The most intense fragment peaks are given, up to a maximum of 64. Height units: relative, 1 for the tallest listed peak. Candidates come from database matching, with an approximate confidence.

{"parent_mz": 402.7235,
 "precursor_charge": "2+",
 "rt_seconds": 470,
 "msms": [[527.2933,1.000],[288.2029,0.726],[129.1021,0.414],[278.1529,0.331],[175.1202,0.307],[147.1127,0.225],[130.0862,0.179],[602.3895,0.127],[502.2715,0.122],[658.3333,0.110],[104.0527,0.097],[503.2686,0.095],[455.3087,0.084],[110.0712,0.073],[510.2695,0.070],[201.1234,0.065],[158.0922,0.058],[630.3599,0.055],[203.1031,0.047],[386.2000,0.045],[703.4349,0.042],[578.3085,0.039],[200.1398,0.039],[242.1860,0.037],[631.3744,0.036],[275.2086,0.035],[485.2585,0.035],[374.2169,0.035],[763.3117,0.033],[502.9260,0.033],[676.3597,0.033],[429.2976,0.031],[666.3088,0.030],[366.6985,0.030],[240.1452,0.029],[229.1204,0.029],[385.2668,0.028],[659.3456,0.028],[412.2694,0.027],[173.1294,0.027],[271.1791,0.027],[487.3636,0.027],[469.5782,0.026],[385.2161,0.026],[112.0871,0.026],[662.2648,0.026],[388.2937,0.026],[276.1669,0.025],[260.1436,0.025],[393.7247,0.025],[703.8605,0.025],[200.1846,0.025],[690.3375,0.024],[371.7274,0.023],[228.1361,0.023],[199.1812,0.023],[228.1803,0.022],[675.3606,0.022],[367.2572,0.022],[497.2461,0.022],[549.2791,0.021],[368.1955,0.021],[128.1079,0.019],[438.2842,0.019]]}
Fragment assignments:
104.0527: imm M
112.0871: imm R-NH3
129.1021: y1-H2O
130.0862: y1-NH3
147.1127: y1
228.1803: a2
260.1436: y2-H2O
278.1529: y2
412.2694: b4
510.2695: b5-NH3
527.2933: b5
658.3333: b6
Interpretation: RVVGDMK
Match confidence: 0.95
Modified residues: none
Chemical formula: C33H61N11O10S
Mass error: +0.1 ppm
Share of listed intensity explained: 46%
Bond coverage: 3 of 6
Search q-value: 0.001
Protein match: Polymer-forming cytoskeletal protein (Amuc_1317, B2URQ6)
Taxon: Akkermansia muciniphila

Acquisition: Origin (species): Akkermansia muciniphila ATCC BAA-835. Peptides were generated by digestion with trypsin. Instrument: Orbitrap Exploris 480 (fragmentation by HCD).